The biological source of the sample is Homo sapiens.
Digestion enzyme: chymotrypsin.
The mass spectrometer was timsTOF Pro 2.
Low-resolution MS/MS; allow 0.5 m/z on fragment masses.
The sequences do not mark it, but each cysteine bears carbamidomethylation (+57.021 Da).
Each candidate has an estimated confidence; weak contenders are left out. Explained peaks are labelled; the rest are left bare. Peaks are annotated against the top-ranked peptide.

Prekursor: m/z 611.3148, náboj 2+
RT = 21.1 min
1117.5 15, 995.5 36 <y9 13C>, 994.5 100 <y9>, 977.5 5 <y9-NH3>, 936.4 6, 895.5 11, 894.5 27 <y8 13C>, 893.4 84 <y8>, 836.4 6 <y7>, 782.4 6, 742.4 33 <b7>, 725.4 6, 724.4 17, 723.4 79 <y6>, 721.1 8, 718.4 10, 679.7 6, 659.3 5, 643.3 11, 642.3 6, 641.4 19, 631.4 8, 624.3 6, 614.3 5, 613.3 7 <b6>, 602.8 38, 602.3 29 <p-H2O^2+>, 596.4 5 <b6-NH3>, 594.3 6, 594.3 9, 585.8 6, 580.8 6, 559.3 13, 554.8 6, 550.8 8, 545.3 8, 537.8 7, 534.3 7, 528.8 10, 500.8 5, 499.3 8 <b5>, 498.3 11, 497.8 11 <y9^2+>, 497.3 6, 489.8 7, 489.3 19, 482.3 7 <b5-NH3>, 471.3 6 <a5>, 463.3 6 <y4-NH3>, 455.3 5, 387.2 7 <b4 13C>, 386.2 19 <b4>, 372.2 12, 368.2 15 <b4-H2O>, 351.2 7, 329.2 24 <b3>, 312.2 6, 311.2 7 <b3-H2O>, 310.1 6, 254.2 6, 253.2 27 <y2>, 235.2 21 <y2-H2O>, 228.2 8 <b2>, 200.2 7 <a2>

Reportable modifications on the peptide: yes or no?
The answer is no.

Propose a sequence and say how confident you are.
NLTGLNEQVPH (near certain)

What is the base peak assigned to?
m/z 994.5 is assigned as y9, that is, the last 9 residues (TGLNEQVPH), charge 1+.